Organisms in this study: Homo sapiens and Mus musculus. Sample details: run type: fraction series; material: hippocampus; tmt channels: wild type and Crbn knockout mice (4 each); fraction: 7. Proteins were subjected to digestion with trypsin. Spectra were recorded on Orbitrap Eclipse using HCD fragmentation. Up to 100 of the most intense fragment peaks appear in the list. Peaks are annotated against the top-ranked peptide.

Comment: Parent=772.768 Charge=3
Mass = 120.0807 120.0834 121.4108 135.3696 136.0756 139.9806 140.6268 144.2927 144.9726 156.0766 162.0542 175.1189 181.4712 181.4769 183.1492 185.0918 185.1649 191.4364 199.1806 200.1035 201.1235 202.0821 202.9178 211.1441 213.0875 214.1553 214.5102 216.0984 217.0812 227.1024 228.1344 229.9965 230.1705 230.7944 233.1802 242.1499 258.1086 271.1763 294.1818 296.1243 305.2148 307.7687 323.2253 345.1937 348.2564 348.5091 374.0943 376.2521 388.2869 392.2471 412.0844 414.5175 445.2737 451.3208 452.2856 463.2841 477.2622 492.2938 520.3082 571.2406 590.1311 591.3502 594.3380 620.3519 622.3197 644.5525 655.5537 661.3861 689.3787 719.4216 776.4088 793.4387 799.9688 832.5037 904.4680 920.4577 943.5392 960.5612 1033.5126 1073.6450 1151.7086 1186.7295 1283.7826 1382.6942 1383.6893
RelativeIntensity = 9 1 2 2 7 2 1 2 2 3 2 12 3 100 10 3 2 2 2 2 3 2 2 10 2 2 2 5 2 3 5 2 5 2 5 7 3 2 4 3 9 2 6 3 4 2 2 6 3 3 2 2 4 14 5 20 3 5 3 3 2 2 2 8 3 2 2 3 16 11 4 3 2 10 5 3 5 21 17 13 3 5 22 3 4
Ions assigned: 1283.7826 y11, 960.5612 y8, 463.2841 b2, 1033.5126 b7, 689.3787 b4, 1073.6450 y9, 175.1189 y1, 719.4216 y6, 832.5037 y7, 120.0807 imm F, 305.2148 cleaved tag, 620.3519 y5, 376.2521 b1, 943.5392 y8-NH3, 452.2856 internal-PLIQ, 492.2938 y4, 904.4680 b6, 1186.7295 y10, 776.4088 b5, 348.2564 a1, 445.2737 b2-H2O, 661.3861 a4
Peptide: (+304.21)-ASPESQEPLIQLVQAFVR (prob. 99%)
Modifications: a TMTpro tag on the N-terminus; Formula: C98[13C]7H171N25[15N]2O31; Calculated mass: 2315.2810 Da; Cleavages seen: 14 of 17; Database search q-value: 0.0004; Neutral mass: 2315.282 Da